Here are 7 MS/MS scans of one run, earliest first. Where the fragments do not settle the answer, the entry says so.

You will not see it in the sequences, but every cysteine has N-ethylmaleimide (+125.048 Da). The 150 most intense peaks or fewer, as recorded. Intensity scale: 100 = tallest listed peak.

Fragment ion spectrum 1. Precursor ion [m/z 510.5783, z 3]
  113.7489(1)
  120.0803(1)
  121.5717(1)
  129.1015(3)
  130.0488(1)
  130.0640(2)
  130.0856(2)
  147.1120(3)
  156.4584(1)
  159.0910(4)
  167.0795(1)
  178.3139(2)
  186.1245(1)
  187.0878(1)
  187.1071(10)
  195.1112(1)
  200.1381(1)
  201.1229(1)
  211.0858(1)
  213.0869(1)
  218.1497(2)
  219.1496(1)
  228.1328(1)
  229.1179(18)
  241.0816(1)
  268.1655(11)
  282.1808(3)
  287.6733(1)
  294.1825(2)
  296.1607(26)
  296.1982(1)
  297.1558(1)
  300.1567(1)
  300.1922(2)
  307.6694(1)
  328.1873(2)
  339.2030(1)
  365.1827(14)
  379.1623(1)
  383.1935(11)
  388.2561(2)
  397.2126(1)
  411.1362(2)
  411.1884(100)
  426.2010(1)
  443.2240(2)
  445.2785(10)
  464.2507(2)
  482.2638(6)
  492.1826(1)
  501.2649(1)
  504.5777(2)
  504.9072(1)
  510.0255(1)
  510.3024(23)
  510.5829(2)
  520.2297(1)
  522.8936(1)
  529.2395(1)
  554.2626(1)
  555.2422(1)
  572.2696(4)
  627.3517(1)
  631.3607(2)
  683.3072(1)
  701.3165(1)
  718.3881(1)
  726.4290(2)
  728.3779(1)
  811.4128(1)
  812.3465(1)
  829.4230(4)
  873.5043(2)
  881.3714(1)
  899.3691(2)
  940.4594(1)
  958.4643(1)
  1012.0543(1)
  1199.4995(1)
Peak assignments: 147.1120: y1 +K; 218.1497: y2 +A; 388.2561: y4 +GL; 445.2785: y5 +G; 631.3607: y6 +W; 718.3881: y7 +S; 829.4230: y8 +E[-18.0106]; 958.4643: y9 +E; 186.1245: b2 +KG; 443.2240: b4 +EQ; 572.2696: b5 +E; 701.3165: b6 +E; 812.3465: b7 +E[-18.0106]; 899.3691: b8 +S; 1199.4995: b11 +WGG; 129.1015: y1-H2O; 130.0856: y1-NH3; 200.1381: y2-H2O; 201.1229: y2-NH3; 307.6694: y6-NH3(2+); 811.4128: y8-H2O; 940.4594: y9-H2O; 297.1558: b3-H2O; 426.2010: b4-NH3; 554.2626: b5-H2O; 555.2422: b5-NH3; 683.3072: b6-H2O; 881.3714: b8-H2O; 504.5777: precursor-H2O(3+); 510.5829: precursor(3+); 159.0910: imm. W; 504.9072: precursor-H2O(3+) isotope
Peptide matches:
  KGEQEEE[-18.0106]SWGGLAK, leaning
  KGEQEEES[-18.0106]WGGLAK, doubtful
Same sequence; the site is what is uncertain.

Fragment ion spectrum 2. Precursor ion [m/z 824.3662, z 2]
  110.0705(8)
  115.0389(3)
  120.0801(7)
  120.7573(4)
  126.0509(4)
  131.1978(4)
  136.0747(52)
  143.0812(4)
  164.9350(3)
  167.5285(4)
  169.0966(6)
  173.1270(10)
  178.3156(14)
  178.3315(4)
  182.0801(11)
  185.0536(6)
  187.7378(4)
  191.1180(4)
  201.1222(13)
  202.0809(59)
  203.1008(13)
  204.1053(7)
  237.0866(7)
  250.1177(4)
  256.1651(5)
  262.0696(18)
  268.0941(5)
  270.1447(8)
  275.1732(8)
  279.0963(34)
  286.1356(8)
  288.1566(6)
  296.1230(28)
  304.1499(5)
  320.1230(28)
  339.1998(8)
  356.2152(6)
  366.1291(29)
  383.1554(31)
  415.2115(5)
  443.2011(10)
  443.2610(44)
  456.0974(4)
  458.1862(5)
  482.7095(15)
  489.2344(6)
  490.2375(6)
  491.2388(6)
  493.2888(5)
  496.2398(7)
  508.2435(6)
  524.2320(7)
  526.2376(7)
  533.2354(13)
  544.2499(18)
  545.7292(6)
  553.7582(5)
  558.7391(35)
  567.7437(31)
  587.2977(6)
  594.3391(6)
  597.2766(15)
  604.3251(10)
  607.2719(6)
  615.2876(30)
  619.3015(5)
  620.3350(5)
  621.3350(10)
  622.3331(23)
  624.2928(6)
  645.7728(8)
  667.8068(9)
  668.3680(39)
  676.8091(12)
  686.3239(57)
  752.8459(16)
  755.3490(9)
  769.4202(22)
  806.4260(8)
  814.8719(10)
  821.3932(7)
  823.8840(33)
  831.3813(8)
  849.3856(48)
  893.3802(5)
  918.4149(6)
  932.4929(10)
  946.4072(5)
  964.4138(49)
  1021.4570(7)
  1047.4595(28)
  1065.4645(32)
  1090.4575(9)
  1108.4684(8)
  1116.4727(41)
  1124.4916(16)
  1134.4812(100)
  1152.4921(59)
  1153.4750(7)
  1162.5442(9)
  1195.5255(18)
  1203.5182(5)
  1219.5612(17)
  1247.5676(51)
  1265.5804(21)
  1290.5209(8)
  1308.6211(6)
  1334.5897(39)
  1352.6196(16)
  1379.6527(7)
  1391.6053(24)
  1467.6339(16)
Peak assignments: 182.0801: y1 +Y; 296.1230: y2 +N; 383.1554: y3 +S; 496.2398: y4 +I; 443.2011: b4; 544.2499: b5 +T; 615.2876: b6 +A; 686.3239: b7 +A; 849.3856: b8 +Y; 964.4138: b9 +D; 482.7095: b9(2+); 1065.4645: b10 +T; 533.2354: b10(2+); 1152.4921: b11 +S; 1265.5804: b12 +I; 1352.6196: b13 +S; 676.8091: b13(2+); 279.0963: y2-NH3; 366.1291: y3-NH3; 526.2376: b5-H2O; 597.2766: b6-H2O; 831.3813: b8-H2O; 946.4072: b9-H2O; 1047.4595: b10-H2O; 524.2320: b10-H2O(2+); 1134.4812: b11-H2O; 567.7437: b11-H2O(2+); 1247.5676: b12-H2O; 624.2928: b12-H2O(2+); 1334.5897: b13-H2O; 667.8068: b13-H2O(2+); 191.1180: a2; 821.3932: a8; 1124.4916: a11; 143.0812: internal-AA; 173.1270: internal-SI-CO; 201.1222: internal-SI; 202.0809: internal-SN; 270.1447: internal-SIS-H2O; 288.1566: internal-SIS; 110.0705: imm. H; 120.0801: imm. F; 136.0747: imm. Y
Peptide matches:
  AFSHTAAYDTSISNY, confident

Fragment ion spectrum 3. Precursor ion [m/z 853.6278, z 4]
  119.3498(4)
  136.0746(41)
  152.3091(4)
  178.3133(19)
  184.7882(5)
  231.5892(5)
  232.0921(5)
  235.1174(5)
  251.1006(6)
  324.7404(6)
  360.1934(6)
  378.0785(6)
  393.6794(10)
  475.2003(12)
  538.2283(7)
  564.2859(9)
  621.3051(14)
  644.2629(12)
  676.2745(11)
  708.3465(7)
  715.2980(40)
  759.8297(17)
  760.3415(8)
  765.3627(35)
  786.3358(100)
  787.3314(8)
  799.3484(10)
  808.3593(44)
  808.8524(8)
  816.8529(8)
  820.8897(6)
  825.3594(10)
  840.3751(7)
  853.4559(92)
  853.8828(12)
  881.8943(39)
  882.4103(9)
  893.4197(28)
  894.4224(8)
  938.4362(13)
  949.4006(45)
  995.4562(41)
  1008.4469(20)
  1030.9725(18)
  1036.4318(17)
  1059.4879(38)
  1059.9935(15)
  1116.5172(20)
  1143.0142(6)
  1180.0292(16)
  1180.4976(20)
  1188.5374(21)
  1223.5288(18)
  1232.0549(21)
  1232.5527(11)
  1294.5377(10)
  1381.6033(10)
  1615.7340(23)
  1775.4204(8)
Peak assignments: 360.1934: y3 +GQR; 564.2859: y5 +GF; 621.3051: y6 +G; 708.3465: y7 +S; 765.3627: y8 +G; 893.4197: y10 +GA; 1008.4469: y11 +N[+0.9840]; 1381.6033: y15; 759.8297: y16(2+) +H; 1615.7340: y17 +P; 808.3593: y17(2+); 881.8943: y18(2+) +F; 938.4362: y19(2+) +L; 995.4562: y20(2+) +N; 1030.9725: y21(2+) +A; 1059.4879: y22(2+) +G; 1116.5172: y23(2+) +N; 1188.5374: y25(2+) +GS; 1232.0549: y26(2+) +S; 644.2629: b6; 715.2980: b7 +A; 786.3358: b8 +A; 393.6794: b8(2+); 949.4006: b9 +Y; 475.2003: b9(2+); 1036.4318: b10 +S; 1180.4976: b12 +GS; 1294.5377: b13 +N; 676.2745: b14(2+) +G; 825.3594: b17(2+) +ANL; 840.3751: b25(3+); 799.3484: y17-H2O(2+); 1180.0292: y25-NH3(2+); 1223.5288: y26-NH3(2+); 538.2283: b11-H2O(2+); 816.8529: b17-NH3(2+); 232.0921: internal-SGS; 235.1174: internal-PH; 251.1006: internal-YS; 136.0746: imm. Y; 894.4224: y10 isotope; 1059.9935: y22(2+) isotope; 1232.5527: y26(2+) isotope
Peptide matches:
  REDEGGAAYSGSNGANLFPHSQSAN[+0.9840]GAGSGGFGQR, confident

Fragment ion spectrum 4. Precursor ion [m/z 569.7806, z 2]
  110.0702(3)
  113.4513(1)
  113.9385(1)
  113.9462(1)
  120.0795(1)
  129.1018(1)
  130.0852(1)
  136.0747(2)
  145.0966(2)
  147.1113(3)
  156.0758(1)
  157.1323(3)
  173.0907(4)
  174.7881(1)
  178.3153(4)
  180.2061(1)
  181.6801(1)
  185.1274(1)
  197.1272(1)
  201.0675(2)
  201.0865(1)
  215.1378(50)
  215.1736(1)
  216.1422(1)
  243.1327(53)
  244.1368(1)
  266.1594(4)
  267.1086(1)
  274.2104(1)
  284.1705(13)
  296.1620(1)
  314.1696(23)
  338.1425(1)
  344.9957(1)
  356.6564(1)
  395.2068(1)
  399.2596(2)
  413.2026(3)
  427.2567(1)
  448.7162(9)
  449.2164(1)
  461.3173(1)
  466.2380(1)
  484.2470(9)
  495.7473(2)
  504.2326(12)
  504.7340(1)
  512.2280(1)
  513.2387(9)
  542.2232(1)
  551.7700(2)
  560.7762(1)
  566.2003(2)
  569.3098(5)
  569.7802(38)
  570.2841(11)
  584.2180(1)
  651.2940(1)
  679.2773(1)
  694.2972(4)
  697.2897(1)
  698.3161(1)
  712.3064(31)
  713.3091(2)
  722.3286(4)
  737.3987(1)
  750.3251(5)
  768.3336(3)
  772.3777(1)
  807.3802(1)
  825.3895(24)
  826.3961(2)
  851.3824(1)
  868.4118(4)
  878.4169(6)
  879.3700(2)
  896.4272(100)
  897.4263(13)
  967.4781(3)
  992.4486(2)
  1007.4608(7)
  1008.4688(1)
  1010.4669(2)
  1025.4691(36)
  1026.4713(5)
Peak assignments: 147.1113: y1 +K; 284.1705: y2 +H; 484.2470: y4 +AE; 712.3064: y5 +C; 356.6564: y5(2+); 825.3895: y6 +L; 413.2026: y6(2+); 896.4272: y7 +A; 448.7162: y7(2+); 1025.4691: y8 +E; 513.2387: y8(2+); 243.1327: b2 +IE; 314.1696: b3 +A; 427.2567: b4 +L; 992.4486: b8; 129.1018: y1-H2O; 130.0852: y1-NH3; 266.1594: y2-H2O; 395.2068: y3-H2O; 466.2380: y4-H2O; 694.2972: y5-H2O; 807.3802: y6-H2O; 878.4169: y7-H2O; 1007.4608: y8-H2O; 504.2326: y8-H2O(2+); 296.1620: b3-H2O; 215.1378: a2; 399.2596: a4; 560.7762: precursor-H2O(2+); 569.7802: precursor(2+); 157.1323: internal-AL-CO; 173.0907: internal-EA-CO; 185.1274: internal-AL; 201.0865: internal-EA; 267.1086: internal-EH; 338.1425: internal-AEH; 542.2232: internal-EALC; 566.2003: internal-CAEH; 110.0702: imm. H; 216.1422: a2 isotope; 244.1368: b2 isotope; 449.2164: y7(2+) isotope; 504.7340: y8-H2O(2+) isotope; 570.2841: precursor(2+) isotope; 713.3091: y5 isotope; 826.3961: y6 isotope; 897.4263: y7 isotope; 1008.4688: y8-H2O isotope; 1026.4713: y8 isotope
Peptide matches:
  IEALCAEHK, confident

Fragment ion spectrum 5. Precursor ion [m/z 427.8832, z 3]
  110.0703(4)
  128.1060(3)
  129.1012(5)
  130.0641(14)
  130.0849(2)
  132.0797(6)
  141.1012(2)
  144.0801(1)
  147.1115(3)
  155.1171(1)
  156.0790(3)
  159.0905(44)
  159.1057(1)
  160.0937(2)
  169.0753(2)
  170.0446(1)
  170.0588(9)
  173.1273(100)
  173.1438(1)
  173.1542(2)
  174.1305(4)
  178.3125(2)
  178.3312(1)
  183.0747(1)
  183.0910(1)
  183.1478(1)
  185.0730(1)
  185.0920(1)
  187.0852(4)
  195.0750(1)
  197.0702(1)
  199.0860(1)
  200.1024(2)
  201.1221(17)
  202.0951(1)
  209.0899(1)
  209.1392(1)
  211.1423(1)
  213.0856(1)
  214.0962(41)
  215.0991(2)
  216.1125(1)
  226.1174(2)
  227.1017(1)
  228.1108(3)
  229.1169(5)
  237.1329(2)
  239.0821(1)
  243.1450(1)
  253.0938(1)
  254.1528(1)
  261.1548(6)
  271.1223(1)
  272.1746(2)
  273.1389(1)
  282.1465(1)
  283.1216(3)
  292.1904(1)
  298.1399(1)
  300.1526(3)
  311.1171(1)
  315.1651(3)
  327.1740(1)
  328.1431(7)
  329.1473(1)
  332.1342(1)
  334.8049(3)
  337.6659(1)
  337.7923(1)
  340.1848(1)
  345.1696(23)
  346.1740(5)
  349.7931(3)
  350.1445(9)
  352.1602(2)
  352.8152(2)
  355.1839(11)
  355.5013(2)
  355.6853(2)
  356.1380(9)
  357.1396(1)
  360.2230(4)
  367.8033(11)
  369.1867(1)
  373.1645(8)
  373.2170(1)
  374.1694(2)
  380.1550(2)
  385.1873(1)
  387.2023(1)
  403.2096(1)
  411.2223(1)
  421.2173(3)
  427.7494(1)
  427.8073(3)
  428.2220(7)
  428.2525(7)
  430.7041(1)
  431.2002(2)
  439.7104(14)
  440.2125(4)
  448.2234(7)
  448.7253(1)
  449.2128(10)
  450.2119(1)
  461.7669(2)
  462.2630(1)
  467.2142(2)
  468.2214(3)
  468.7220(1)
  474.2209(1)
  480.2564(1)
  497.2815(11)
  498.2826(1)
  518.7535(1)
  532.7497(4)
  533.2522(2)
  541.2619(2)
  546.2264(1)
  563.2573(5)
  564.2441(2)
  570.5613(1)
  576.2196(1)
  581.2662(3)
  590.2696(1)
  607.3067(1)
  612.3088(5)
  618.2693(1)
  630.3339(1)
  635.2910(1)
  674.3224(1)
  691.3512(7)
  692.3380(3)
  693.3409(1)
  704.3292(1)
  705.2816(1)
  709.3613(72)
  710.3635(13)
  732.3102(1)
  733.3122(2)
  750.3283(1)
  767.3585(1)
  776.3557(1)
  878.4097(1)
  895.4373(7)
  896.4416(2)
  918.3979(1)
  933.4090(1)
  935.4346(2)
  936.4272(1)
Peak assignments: 147.1115: y1 +K; 261.1548: y2 +N; 360.2230: y3 +V; 497.2815: y4 +H; 612.3088: y5 +D; 709.3613: y6 +P; 355.1839: y6(2+); 895.4373: y7 +W; 448.2234: y7(2+); 541.2619: y8(2+) +W; 201.1221: b2 +SL; 387.2023: b3 +W; 129.1012: y1-H2O; 130.0849: y1-NH3; 243.1450: y2-H2O; 480.2564: y4-NH3; 691.3512: y6-H2O; 692.3380: y6-NH3; 878.4097: y7-NH3; 439.7104: y7-NH3(2+); 532.7497: y8-NH3(2+); 369.1867: b3-H2O; 173.1273: a2; 185.0920: internal-PD-CO; 209.1392: internal-HV-CO; 213.0856: internal-PD; 237.1329: internal-HV; 253.0938: internal-DH; 345.1696: internal-WW-CO; 350.1445: internal-PDH; 352.1602: internal-DHV; 373.1645: internal-WW; 449.2128: internal-PDHV; 563.2573: internal-PDHVN; 110.0703: imm. H; 159.0905: imm. W; 160.0937: imm. W isotope; 174.1305: a2 isotope; 346.1740: internal-WW-CO isotope; 355.6853: y6(2+) isotope; 374.1694: internal-WW isotope; 440.2125: y7-NH3(2+) isotope; 448.7253: y7(2+) isotope; 450.2119: internal-PDHV isotope; 498.2826: y4 isotope; 533.2522: y8-NH3(2+) isotope; 693.3409: y6-NH3 isotope; 710.3635: y6 isotope; 896.4416: y7 isotope
Peptide matches:
  SLWWPDHVNK, confident

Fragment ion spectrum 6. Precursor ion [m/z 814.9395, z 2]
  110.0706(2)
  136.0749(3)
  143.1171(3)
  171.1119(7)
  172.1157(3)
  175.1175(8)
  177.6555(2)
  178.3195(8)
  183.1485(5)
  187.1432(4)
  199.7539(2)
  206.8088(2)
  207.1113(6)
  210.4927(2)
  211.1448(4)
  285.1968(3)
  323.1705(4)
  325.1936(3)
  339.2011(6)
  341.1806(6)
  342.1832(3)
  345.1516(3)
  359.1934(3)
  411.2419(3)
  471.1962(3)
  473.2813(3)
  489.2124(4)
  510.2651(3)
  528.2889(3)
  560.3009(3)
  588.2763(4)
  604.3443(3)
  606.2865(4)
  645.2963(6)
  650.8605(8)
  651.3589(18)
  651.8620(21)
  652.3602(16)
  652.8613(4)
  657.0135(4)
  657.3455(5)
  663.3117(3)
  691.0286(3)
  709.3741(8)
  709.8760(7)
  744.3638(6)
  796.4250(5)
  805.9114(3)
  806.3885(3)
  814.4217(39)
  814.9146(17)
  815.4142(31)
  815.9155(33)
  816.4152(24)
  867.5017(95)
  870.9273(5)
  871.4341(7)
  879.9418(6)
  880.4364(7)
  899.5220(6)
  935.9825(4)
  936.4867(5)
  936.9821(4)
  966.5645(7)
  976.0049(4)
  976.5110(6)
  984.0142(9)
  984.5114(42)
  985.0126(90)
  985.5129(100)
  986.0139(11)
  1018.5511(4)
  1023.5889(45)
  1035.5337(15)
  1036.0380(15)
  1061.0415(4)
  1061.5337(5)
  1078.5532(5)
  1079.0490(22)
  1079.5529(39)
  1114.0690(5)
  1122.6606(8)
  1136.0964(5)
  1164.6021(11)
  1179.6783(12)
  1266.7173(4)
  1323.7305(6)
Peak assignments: 175.1175: y1 +R; 473.2813: y5; 867.5017: y9; 966.5645: y10 +V; 1023.5889: y11 +G; 1122.6606: y12 +V; 1179.6783: y13 +G; 1266.7173: y14 +S; 1323.7305: y15 +G; 606.2865: b7; 663.3117: b8 +G; 345.1516: b4-H2O; 489.2124: b6-H2O; 588.2763: b7-H2O; 645.2963: b8-H2O; 744.3638: b9-H2O; 207.1113: a2; 339.2011: internal-PLGA; 341.1806: internal-GVPS
Peptide matches:
  SFAGSGVGVPSPLGAGIR, confident

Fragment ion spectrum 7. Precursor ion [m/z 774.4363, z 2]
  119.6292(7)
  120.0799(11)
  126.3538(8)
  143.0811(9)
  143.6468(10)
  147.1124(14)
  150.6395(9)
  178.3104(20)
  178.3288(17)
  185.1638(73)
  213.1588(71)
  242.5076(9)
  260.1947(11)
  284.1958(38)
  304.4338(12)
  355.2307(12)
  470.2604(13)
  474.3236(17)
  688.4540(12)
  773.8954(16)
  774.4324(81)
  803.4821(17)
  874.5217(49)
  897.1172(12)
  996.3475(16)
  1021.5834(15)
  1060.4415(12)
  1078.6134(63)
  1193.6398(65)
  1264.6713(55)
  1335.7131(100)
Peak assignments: 147.1124: y1 +K; 260.1947: y2 +I; 474.3236: y4 +TL; 688.4540: y6 +TI; 803.4821: y7 +D; 874.5217: y8 +A; 1021.5834: y9 +F; 1078.6134: y10 +G; 1193.6398: y11 +N[+0.9840]; 1264.6713: y12 +A; 1335.7131: y13 +A; 213.1588: b2 +IV; 284.1958: b3 +A; 355.2307: b4 +A; 470.2604: b5 +N[+0.9840]; 185.1638: a2; 774.4324: precursor(2+); 143.0811: internal-AA; 120.0799: imm. F
Peptide matches:
  IVAAN[+0.9840]GFADTITLIK, confident

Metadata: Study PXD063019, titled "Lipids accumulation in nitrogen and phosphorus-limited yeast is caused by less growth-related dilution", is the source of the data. Species in the dataset: Yarrowia lipolytica and Rhodotorula toruloides. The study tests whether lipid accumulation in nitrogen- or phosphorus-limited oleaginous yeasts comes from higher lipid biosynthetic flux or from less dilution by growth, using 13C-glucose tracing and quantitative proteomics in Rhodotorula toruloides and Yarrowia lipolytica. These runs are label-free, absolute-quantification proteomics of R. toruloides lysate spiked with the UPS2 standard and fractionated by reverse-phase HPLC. Sample conditions: strain: IFO0880; material: cells; method: label-free data-dependent acquisition, Orbitrap Fusion Lumos. Enzyme: trypsin. The fragmentation method was HCD.